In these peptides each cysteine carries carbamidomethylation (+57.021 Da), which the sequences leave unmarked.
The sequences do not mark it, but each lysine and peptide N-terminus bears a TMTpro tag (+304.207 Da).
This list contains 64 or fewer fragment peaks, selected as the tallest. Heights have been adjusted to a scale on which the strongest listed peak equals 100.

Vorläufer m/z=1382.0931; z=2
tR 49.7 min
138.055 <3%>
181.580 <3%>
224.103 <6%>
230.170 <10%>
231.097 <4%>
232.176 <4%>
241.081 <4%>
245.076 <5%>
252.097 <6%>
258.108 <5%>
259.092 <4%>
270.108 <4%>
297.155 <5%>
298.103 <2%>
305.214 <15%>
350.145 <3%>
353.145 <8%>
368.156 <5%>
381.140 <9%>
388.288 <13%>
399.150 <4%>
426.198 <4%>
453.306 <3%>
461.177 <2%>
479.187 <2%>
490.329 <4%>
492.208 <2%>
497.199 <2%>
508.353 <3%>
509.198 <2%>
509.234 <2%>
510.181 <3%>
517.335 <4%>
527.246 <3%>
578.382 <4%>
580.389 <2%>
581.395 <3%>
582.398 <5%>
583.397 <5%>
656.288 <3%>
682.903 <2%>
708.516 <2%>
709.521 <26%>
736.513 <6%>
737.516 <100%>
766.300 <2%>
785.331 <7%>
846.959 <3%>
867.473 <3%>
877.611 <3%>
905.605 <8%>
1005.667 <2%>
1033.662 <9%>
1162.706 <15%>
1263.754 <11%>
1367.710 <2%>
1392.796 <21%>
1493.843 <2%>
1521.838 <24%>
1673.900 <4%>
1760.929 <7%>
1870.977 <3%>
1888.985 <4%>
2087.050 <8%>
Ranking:
1. KPAQETEETS[+79.9663]SQES[+79.9663]AEED (prob. 0.25)
2. KPAQETEETSS[+79.9663]QES[+79.9663]AEED (prob. 0.20)
3. KPAQETEETS[+79.9663]S[+79.9663]QESAEED (prob. 0.20)
4. KPAQETEET[+79.9663]SSQES[+79.9663]AEED (prob. 0.10)
Labelled peaks, assuming the first:
138.055 <3%> <?>
181.580 <3%> <?>
224.103 <6%> <?>
230.170 <10%> <?>
231.097 <4%> <int. ET>
232.176 <4%> <?>
241.081 <4%> <int. EE-H2O>
245.076 <5%> <y2-H2O>
252.097 <6%> <?>
258.108 <5%> <int. QE>
259.092 <4%> <int. EE>
270.108 <4%> <?>
297.155 <5%> <int. PAQ>
298.103 <2%> <?>
305.214 <15%> <cleaved tag>
350.145 <3%> <?>
353.145 <8%> <?>
368.156 <5%> <?>
381.140 <9%> <?>
388.288 <13%> <?>
399.150 <4%> <?>
426.198 <4%> <int. PAQE>
453.306 <3%> <?>
461.177 <2%> <?>
479.187 <2%> <?>
490.329 <4%> <?>
492.208 <2%> <?>
497.199 <2%> <?>
508.353 <3%> <?>
509.198 <2%> <?>
509.234 <2%> <?>
510.181 <3%> <?>
517.335 <4%> <?>
527.246 <3%> <int. PAQET>
578.382 <4%> <?>
580.389 <2%> <?>
581.395 <3%> <?>
582.398 <5%> <?>
583.397 <5%> <?>
656.288 <3%> <int. PAQETE>
682.903 <2%> <?>
708.516 <2%> <?>
709.521 <26%> <a1>
736.513 <6%> <?>
737.516 <100%> <b1>
766.300 <2%> <?>
785.331 <7%> <?>
846.959 <3%> <?>
867.473 <3%> <?>
877.611 <3%> <a3>
905.605 <8%> <b3>
1005.667 <2%> <a4>
1033.662 <9%> <b4>
1162.706 <15%> <b5>
1263.754 <11%> <b6>
1367.710 <2%> <?>
1392.796 <21%> <b7>
1493.843 <2%> <a8>
1521.838 <24%> <b8>
1673.900 <4%> <?>
1760.929 <7%> <?>
1870.977 <3%> <?>
1888.985 <4%> <?>
2087.050 <8%> <?>

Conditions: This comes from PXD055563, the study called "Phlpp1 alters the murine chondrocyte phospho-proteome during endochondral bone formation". organism=Mus musculus. The digestion used trypsin. The instrument in this experiment was Orbitrap Fusion Lumos.